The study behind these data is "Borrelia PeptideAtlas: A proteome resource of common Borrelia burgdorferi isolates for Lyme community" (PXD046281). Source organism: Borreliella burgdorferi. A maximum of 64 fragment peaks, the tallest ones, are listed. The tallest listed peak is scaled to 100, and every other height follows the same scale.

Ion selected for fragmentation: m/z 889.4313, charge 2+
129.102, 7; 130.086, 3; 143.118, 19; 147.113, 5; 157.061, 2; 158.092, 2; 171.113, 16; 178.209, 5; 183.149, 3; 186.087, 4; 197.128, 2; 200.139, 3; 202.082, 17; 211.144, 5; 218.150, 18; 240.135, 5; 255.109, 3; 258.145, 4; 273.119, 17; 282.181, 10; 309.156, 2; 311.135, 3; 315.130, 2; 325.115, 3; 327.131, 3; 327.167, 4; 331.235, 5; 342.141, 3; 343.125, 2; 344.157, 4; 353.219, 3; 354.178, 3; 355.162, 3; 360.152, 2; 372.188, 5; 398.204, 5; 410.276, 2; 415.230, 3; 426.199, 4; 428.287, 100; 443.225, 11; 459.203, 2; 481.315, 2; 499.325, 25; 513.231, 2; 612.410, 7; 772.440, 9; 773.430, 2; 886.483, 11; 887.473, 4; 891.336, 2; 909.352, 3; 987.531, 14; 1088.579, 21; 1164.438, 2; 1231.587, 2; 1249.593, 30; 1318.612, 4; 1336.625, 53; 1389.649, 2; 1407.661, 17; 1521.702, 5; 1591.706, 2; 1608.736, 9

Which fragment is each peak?
y1-18	129.102
y1-17	130.086
a2	143.118
y1	147.113
int NA-28	158.092
b2	171.113
int PL-28	183.149
int NA	186.087
y2-18	200.139
int SN	202.082
int PL	211.144
y2	218.150
b3-18	240.135
int SNA-18	255.109
b3	258.145
int SNA	273.119
int LAP	282.181
y3	331.235
int APLA	353.219
b4-18	354.178
b4-17	355.162
int SNAS	360.152
b4	372.188
y4-18	410.276
a5	415.230
b5-17	426.199
y4	428.287
b5	443.225
int NC(cam)LA	459.203
y5	499.325
b6-17	513.231
y6	612.410
y7	772.440
y8	886.483
y8 13C	887.473
y9	987.531
y10	1088.579
y11-17	1231.587
y12-17	1318.612
y13-17	1389.649

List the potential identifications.
AVSNASC(cam)TTNC(cam)LAPLAK
Match probability: 0.99
Also possible: none

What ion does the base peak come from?
The m/z 428.287 peak is y4, meaning the last 4 residues (PLAK), charge 1+.

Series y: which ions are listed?
y1, y2, y3, y4, y5, y6, y7, y8, y9 and y10.